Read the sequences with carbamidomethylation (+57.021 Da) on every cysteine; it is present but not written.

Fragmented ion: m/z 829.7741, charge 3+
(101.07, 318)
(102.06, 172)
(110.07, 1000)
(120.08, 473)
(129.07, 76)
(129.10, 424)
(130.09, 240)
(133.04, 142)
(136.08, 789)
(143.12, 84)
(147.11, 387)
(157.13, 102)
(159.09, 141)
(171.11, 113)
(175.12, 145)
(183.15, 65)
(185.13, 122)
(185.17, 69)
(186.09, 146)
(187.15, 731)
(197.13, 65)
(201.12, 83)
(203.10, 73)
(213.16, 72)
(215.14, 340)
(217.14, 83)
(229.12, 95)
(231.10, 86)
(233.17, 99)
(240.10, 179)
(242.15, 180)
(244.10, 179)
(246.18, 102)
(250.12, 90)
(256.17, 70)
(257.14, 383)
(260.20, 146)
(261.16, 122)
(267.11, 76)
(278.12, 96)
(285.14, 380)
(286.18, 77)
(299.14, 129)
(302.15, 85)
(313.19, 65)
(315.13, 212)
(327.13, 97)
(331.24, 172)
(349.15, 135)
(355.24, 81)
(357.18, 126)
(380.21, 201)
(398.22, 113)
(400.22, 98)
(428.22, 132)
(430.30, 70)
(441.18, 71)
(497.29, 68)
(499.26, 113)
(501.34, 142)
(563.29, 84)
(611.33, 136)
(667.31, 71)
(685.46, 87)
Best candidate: TLANYYYATEQQIDQAIAVALK
Certainty: 90%
Modifications: none
Chemical formula: C113H175N27O36
Mass error: +12.5 ppm
Explained intensity: 49%
Precursor neutral mass: 2486.300 Da
Residues whose order the peaks leave open: T1-L2, Y6-Q15, A16-I17
Peak identities: 101.07 [immonium Q], 102.06 [immonium E], 129.10 [y1-H2O], 130.09 [y1-NH3], 136.08 [immonium Y], 147.11 [y1], 187.15 [a2], 197.13 [b2-H2O], 215.14 [b2], 242.15 [internal AVA], 256.17 [internal AIA], 260.20 [y2], 286.18 [b3], 313.19 [internal QAI], 315.13 [internal DQA], 331.24 [y3], 349.15 [internal ANY], 355.24 [internal AIAV], 357.18 [internal QID], 400.22 [b4], 428.22 [internal IDQA], 430.30 [y4], 441.18 [internal NYY], 499.26 [internal EQQI], 501.34 [y5], 563.29 [b5], 685.46 [y7]

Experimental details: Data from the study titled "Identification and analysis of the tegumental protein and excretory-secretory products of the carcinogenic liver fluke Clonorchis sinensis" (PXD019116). Species listed for the study: Rattus norvegicus and Clonorchis sinensis. Proteins in urea lysis buffer were acetone precipitated, reduced, alkylated and trypsin digested, then desalted on Strata X SPE. NanoLC (EASY-nLC 1000, C18) coupled to an LTQ Orbitrap Elite, data-dependent top-20 HCD. Protease: trypsin. Acquisition was done on LTQ Orbitrap Elite.